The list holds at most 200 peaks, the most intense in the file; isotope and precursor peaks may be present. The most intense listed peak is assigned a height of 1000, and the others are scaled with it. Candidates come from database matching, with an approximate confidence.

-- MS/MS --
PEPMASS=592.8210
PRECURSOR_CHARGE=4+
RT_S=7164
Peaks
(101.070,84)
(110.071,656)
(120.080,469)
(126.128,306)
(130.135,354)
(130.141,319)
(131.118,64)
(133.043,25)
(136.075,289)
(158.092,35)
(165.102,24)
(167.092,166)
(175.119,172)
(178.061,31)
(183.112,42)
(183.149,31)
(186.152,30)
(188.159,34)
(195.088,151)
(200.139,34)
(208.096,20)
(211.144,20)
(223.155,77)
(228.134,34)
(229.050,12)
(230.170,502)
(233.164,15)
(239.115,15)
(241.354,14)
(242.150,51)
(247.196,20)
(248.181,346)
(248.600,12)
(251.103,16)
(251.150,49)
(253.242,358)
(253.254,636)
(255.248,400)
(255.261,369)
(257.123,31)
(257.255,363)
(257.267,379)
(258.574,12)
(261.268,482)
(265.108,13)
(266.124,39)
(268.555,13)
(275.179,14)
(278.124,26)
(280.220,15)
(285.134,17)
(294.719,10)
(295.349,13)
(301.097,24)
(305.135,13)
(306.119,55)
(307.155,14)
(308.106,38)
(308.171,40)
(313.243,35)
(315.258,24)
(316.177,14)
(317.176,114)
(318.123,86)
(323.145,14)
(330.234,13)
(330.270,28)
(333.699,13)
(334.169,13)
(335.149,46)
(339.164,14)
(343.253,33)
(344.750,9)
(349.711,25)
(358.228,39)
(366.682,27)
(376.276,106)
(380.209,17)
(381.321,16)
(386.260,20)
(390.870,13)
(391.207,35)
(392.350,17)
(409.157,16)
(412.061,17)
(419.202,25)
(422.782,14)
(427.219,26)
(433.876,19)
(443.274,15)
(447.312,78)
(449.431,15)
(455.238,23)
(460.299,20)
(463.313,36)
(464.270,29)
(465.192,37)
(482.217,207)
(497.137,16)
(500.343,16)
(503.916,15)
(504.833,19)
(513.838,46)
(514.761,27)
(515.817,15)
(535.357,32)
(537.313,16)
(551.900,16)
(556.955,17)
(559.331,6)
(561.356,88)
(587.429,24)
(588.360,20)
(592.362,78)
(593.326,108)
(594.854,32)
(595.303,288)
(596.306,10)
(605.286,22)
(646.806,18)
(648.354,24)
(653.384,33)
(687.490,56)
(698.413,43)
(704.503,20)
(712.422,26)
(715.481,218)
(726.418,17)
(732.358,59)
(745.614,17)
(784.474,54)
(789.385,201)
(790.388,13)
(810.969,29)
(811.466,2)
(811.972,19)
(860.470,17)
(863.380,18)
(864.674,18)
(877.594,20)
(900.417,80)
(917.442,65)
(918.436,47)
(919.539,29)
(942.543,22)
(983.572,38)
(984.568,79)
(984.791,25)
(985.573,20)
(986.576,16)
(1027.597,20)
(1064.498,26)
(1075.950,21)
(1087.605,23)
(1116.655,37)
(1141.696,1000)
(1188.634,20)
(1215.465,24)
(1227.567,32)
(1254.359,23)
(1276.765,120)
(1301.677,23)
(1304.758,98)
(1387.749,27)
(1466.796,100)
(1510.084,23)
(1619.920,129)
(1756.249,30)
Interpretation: (+229.16)-QK(+229.16)PLTDYFQGHIFC(+57.02)R 0.99
PTMs: a TMT 6/10/11-plex tag on the N-terminus, a TMT 6/10/11-plex tag on K2 and carbamidomethylation on C14 | Elemental formula: C103[13C]8H168N26[15N]2O27S | Precursor mass error: -0.6 ppm | Matched intensity: 46% | Bonds covered: 13 of 14 | Protein: Elongation factor Tu, mitochondrial (MGAL_10B052720, A0A8B6EGY0) | Location: 361-375 | Species: Mytilus galloprovincialis | Residues the ladder does not order: P3-L4
Matched peaks: y1+ (175.119); y2+ (335.149); y3+ (482.217); y4+ (595.303); y5+ (732.358); y5++ (366.682); y6+ (789.385); y7+ (917.442); y8+ (1064.498); y9+ (1227.567); b1+ (358.228); b2+ (715.481); b4++ (463.313); b5++ (513.838); b6+ (1141.696); b7+ (1304.758); b8++ (726.418); y1-NH3+ (158.092); y2-NH3+ (318.123); y3-NH3+ (465.192); y7-NH3+ (900.417); b5-H2O++ (504.833); a1+ (330.234); a2+ (687.490); a7+ (1276.765); int GHI (308.171); int QGH (323.145); int PLTD (427.219); int GHIF (455.238); imm. Q (101.070); imm. H (110.071); imm. F (120.080); imm. C(cam) (133.043); imm. Y (136.075); whole tag (230.170); reporter (126.128); reporter (130.135); reporter (130.141); y4+ isotope (596.306); y6+ isotope (790.388)

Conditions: This sample is of Mytilus galloprovincialis origin. The study tests how two cryoprotectants, dimethyl sulfoxide and ethylene glycol, affect Mediterranean mussel oocytes, either alone with flash freezing or followed by monitored slow freezing, against seawater controls. Oocytes from four females were split into five treatments. The 20 samples were TMT-labelled and pooled, so each run holds a mix of conditions. Sample conditions: material: oocytes; multiplexed conditions: seawater control, DMSO 1.5 M, ethylene glycol 1.5 M, each cryoprotectant with flash freezing or monitored slow freezing; fraction: 8. The proteins were cleaved with trypsin. Spectra from LTQ Orbitrap Elite.